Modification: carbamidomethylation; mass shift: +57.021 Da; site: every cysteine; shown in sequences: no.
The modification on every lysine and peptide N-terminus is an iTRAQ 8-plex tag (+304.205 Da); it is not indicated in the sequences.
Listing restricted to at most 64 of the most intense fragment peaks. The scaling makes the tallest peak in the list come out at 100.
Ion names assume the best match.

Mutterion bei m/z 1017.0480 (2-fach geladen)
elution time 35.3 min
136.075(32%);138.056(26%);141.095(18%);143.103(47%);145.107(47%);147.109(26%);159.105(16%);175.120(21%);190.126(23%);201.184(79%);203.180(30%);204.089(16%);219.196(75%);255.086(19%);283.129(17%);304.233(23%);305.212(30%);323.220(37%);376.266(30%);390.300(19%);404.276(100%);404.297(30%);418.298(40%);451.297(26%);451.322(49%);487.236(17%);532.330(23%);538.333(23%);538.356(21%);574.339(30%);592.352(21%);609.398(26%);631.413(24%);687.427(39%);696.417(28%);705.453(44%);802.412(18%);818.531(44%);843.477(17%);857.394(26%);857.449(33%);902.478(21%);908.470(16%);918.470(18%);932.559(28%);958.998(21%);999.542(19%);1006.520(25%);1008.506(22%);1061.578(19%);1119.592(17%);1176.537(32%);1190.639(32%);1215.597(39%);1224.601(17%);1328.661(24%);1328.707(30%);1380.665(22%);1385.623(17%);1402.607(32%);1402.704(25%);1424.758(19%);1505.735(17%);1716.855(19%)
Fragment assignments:
y1+ +K	451.322
y2+ +S	538.356
y3+ +A	609.398
y4+ +S	696.417
y5+ +F	843.477
y8+ +NEE	1215.597
y9+ +L	1328.707
b1+ +V	404.276
b3+ +TS	592.352
b4+ +I	705.453
b5+ +L	818.531
b6+ +N	932.559
b8+ +EE	1190.639
b10+ +FS	1424.758
b3-H2O+	574.339
b4-H2O+	687.427
whole tag	305.212
Ranking:
1. VTSILNEEFSASK, 0.99
Mass error: -24.0 ppm
Bonds covered: 10 of 12
Source protein: 2-oxoglutarate dehydrogenase, mitochondrial (Ahy_A04g017206, A0A445DAD3)
Residues: 560-572
Protein's organism: Arachis hypogaea
Neutral mass: 2032.081 Da
Order not fixed by the main ion series: T2-S3

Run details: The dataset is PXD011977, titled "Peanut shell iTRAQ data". Sample: Arachis hypogaea. Recorded for this sample: run type: fraction series; material: shell; extract: high-pH reversed-phase peptide fraction; itraq channels: mixed treatment conditions. Digestion enzyme: trypsin. Instrument for these spectra: TripleTOF 5600.